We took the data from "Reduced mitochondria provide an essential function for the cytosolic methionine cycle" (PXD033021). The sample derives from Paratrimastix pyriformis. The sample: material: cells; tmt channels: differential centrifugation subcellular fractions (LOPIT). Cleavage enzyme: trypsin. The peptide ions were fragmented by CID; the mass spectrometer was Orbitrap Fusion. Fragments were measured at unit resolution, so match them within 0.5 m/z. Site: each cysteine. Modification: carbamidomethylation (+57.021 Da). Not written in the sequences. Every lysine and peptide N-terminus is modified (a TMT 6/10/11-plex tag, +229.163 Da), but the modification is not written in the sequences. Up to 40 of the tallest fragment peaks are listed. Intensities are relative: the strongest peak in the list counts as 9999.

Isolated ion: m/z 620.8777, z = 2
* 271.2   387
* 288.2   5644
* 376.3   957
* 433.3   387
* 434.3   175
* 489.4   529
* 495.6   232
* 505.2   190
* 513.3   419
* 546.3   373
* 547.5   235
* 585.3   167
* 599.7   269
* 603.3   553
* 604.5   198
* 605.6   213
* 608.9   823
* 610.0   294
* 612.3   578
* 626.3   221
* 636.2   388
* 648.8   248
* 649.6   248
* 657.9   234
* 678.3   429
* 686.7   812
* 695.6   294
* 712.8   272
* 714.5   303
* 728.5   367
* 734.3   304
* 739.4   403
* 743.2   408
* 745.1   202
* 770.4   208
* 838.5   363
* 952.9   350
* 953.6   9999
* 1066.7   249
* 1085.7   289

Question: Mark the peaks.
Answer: y2 = 288.2, y6 = 728.5, b3 = 513.3, b4 = 626.3, b5 = 739.4, b6 = 838.5, b7 = 953.6, b8 = 1066.7, y2-NH3 = 271.2

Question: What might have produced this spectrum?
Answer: GPELLVDLR
Assignment confidence: 98%
Runners-up: none in contention

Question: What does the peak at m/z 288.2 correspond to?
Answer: The ion y2 gives the peak at m/z 288.2; it corresponds to the last 2 residues (LR), charge 1+.

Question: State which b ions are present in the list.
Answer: b3, b4, b5, b6, b7 and b8.

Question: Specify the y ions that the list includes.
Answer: y2 and y6.